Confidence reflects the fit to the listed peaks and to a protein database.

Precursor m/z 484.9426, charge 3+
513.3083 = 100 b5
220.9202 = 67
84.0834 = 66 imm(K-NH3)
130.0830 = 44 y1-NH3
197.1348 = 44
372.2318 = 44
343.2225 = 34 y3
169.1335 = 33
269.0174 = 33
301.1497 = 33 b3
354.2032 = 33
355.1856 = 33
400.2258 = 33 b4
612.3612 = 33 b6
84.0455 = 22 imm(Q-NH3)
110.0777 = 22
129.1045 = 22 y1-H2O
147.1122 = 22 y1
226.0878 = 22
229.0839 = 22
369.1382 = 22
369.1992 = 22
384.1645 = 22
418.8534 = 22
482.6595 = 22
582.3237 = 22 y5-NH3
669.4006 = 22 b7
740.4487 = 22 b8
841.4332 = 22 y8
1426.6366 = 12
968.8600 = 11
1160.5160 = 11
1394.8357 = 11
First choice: KGDVIVGANQQPVK 99%
Molecular formula: C63H109N19O20 | Intensity explained: 49% | Bond coverage: 8 of 13 | Order not fixed by the main ion series: K1-D3, N9-Q11, P12-V13

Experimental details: Phosphoproteomic-style LC-MS/MS runs of what is probably Klebsiella pneumoniae, with peptides enriched by hydroxy acid-modified metal oxide chromatography (HAMMOC). Runs include enriched samples, a precipitate fraction and a magA-labelled sample set, each in duplicate. Phosphopeptide enrichment by HAMMOC (hydroxy acid-modified metal oxide chromatography) followed by LC-MS/MS; some runs analyse a precipitate fraction. The protease here was trypsin.